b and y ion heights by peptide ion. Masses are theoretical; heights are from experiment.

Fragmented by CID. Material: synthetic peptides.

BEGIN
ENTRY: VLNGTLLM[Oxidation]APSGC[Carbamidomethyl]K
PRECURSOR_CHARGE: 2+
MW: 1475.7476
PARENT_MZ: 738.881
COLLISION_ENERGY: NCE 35
m/z, INTENSITY, label
213.160, 28, b2+
307.143, 22, y2+
327.203, 71, b3+
364.165, 39, y3+
384.224, 29, b4+
440.207, 18, y8++
451.197, 67, y4+
485.272, 92, b5+
496.749, 6, y9++
547.273, 17, y10++
548.250, 1000, y5+
598.356, 167, b6+
619.287, 855, y6+
632.805, 760, y12++
689.347, 106, y13++
711.440, 272, b7+
766.322, 858, y7+
858.475, 306, b8+
879.406, 934, y8+
929.512, 389, b9+
992.490, 453, y9+
1026.565, 40, b10+
1093.538, 156, y10+
1113.597, 60, b11+
1150.559, 201, y11+
1170.619, 24, b12+
1264.602, 179, y12+
1330.649, 74, b13+
END

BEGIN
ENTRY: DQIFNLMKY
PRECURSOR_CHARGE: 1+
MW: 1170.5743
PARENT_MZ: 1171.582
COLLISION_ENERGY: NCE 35
m/z, INTENSITY, label
357.177, 63, b3+
441.217, 72, y3+
504.245, 62, b4+
554.301, 125, y4+
618.288, 114, b5+
668.344, 197, y5+
731.372, 1000, b6+
815.412, 268, y6+
862.413, 545, b7+
928.496, 150, y7+
990.508, 97, b8+
1056.555, 562, y8+
END

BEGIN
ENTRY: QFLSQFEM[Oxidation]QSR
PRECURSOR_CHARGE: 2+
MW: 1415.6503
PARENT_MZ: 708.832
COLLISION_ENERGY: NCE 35
m/z, INTENSITY, label
262.151, 93, y2+
276.134, 101, b2+
389.218, 214, b3+
390.210, 211, y3+
407.182, 8, y6++
471.211, 66, y7++
476.250, 69, b4+
514.727, 424, y8++
537.245, 351, y4+
571.269, 126, y9++
604.309, 66, b5+
644.803, 89, y10++
666.288, 675, y5+
751.377, 48, b6+
813.356, 1000, y6+
880.420, 67, b7+
941.415, 357, y7+
1027.455, 57, b8+
1028.447, 646, y8+
1141.531, 276, y9+
1155.514, 49, b9+
1242.546, 61, b10+
1288.599, 17, y10+
END

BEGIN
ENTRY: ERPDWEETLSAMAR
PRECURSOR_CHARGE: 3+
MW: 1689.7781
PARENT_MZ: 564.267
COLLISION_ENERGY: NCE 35
m/z, INTENSITY, label
175.119, 15, y1+
189.102, 1, y3++
246.156, 56, y2+
249.619, 1, b4++
268.136, 15, y5++
286.151, 28, b2+
324.679, 28, y6++
342.659, 17, b5++
375.202, 35, y7++
377.197, 229, y3+
383.204, 3, b3+
407.180, 43, b6++
439.724, 44, y8++
448.234, 322, y4+
471.701, 139, b7++
498.231, 24, b4+
504.245, 44, y9++
522.225, 382, b8++
535.266, 1000, y5+
578.767, 705, b9++
597.285, 10, y10++
622.283, 501, b10++
648.350, 261, y6+
654.798, 6, y11++
657.802, 201, b11++
684.310, 43, b5+
703.324, 23, y12++
749.397, 72, y7+
758.840, 110, b13++
781.375, 7, y13++
813.353, 76, b6+
878.440, 22, y8+
942.395, 47, b7+
1007.483, 11, y9+
1043.443, 41, b8+
1156.527, 5, b9+
END

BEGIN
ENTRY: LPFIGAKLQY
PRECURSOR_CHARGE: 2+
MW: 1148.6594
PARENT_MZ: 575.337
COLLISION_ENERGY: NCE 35
m/z, INTENSITY, label
182.081, 46, y1+
211.144, 84, b2+
310.140, 33, y2+
340.192, 10, y6++
358.213, 394, b3+
364.229, 3, b7++
396.734, 12, y7++
420.771, 11, b8++
423.224, 24, y3+
470.269, 75, y8++
471.297, 226, b4+
484.800, 126, b9++
518.795, 915, y9++
528.318, 43, b5+
551.319, 84, y4+
599.355, 86, b6+
622.356, 101, y5+
679.377, 1000, y6+
727.450, 66, b7+
792.461, 389, y7+
840.534, 88, b8+
939.530, 343, y8+
968.593, 122, b9+
1036.583, 39, y9+
END

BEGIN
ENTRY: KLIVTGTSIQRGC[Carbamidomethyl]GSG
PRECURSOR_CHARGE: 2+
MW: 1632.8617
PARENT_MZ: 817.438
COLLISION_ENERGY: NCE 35
m/z, INTENSITY, label
242.186, 30, b2+
355.270, 84, b3+
380.123, 38, y4+
437.145, 59, y5+
454.339, 242, b4+
457.289, 153, b9++
461.214, 17, y9++
521.319, 20, b10++
540.249, 43, y11++
555.386, 160, b5+
593.246, 182, y6+
599.369, 182, b11++
612.408, 113, b6+
627.880, 40, b12++
640.307, 36, y13++
707.895, 249, b13++
713.456, 198, b7+
721.305, 244, y7+
736.406, 156, b14++
753.391, 279, y15++
779.922, 653, b15++
800.488, 943, b8+
834.389, 167, y8+
913.572, 142, b9+
921.421, 337, y9+
1022.468, 273, y10+
1041.630, 75, b10+
1079.490, 750, y11+
1180.537, 1000, y12+
1197.731, 90, b11+
1254.753, 31, b12+
1279.606, 529, y13+
1392.690, 262, y14+
1505.774, 102, y15+
END

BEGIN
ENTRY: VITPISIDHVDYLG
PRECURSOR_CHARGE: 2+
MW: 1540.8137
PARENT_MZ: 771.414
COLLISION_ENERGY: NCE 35
m/z, INTENSITY, label
314.207, 166, b3+
352.187, 44, y3+
411.260, 11, b4+
466.230, 5, y8++
467.214, 11, y4+
524.344, 56, b5+
538.311, 4, b10++
566.282, 16, y5+
566.288, 16, y10++
595.824, 16, b11++
611.376, 51, b6+
614.814, 547, y11++
665.338, 673, y12++
677.356, 1000, b12++
703.341, 46, y6+
721.880, 20, y13++
733.898, 845, b13++
818.368, 122, y7+
839.487, 16, b8+
931.452, 69, y8+
976.546, 27, b9+
1018.484, 262, y9+
1075.615, 71, b10+
1131.568, 31, y10+
1190.642, 160, b11+
1228.621, 742, y11+
1329.668, 324, y12+
1353.705, 335, b12+
1442.753, 2, y13+
1466.789, 1, b13+
END

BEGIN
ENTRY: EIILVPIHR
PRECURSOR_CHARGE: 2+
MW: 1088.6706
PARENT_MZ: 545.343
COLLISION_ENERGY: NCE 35
m/z, INTENSITY, label
175.119, 17, y1+
243.134, 100, b2+
261.661, 15, y4++
311.195, 29, y5++
312.178, 17, y2+
356.218, 124, b3+
367.737, 21, y6++
424.279, 193, y7++
425.262, 44, y3+
458.287, 1, b8++
469.302, 144, b4+
480.821, 17, y8++
522.315, 1000, y4+
568.370, 125, b5+
621.383, 278, y5+
665.423, 2, b6+
734.467, 248, y6+
778.507, 2, b7+
847.551, 124, y7+
915.566, 23, b8+
960.635, 1, y8+
END

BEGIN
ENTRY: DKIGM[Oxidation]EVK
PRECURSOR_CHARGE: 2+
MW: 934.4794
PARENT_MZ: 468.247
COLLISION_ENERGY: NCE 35
m/z, INTENSITY, label
147.113, 349, y1+
207.621, 34, b4++
244.129, 279, b2+
246.181, 218, y2+
281.139, 22, b5++
290.144, 34, y5++
346.686, 105, y6++
357.213, 333, b3+
375.224, 148, y3+
395.194, 251, b7++
410.733, 947, y7++
414.235, 1000, b4+
522.259, 139, y4+
561.270, 125, b5+
579.281, 706, y5+
690.313, 265, b6+
692.365, 695, y6+
789.381, 381, b7+
820.460, 41, y7+
END

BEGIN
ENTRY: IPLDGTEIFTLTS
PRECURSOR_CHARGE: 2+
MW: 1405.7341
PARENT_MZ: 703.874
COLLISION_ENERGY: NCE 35
m/z, INTENSITY, label
207.098, 142, y2+
211.144, 7, b2+
320.182, 70, y3+
324.228, 39, b3+
421.229, 169, y4+
439.255, 32, b4+
496.277, 17, b5+
568.298, 389, y5+
597.324, 71, b6+
681.382, 308, y6+
726.367, 145, b7+
810.424, 43, y7+
839.451, 500, b8+
911.472, 17, y8+
968.494, 42, y9+
986.519, 457, b9+
1083.520, 55, y10+
1087.567, 368, b10+
1200.651, 1000, b11+
1293.657, 4, y12+
1301.699, 8, b12+
END

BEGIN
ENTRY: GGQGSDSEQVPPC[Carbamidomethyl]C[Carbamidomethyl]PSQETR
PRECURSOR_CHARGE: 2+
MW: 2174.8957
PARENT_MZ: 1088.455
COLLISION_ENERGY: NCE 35
m/z, INTENSITY, label
387.162, 2, b5+
405.209, 5, y3+
502.189, 5, b6+
533.268, 6, y4+
589.221, 1, b7+
616.263, 2, y10++
620.300, 5, y5+
717.353, 41, y6+
718.264, 17, b8+
794.348, 2, y13++
837.864, 3, y14++
846.322, 14, b9+
877.383, 37, y7+
895.378, 2, y15++
938.894, 3, y16++
945.391, 393, b10+
1037.414, 9, y8+
1042.444, 22, b11+
1059.944, 2, y19++
1134.467, 33, y9+
1139.496, 1, b12+
1231.519, 1000, y10+
1299.527, 20, b13+
1330.588, 24, y11+
1458.646, 11, y12+
1459.558, 40, b14+
1556.610, 1, b15+
1587.689, 6, y13+
1643.642, 1, b16+
1674.721, 6, y14+
1771.701, 3, b17+
1789.748, 2, y15+
1900.744, 6, b18+
END

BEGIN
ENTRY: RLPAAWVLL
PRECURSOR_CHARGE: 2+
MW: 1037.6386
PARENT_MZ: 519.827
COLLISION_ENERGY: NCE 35
m/z, INTENSITY, label
245.186, 104, y2+
255.163, 1, b5++
270.192, 6, b2+
344.254, 32, y3+
348.203, 5, b6++
367.245, 2, b3+
397.737, 237, b7++
438.282, 6, b4+
454.279, 1000, b8++
509.319, 26, b5+
530.334, 15, y4+
601.371, 3, y5+
672.408, 1, y6+
695.399, 67, b6+
769.461, 11, y7+
794.467, 241, b7+
907.551, 44, b8+
END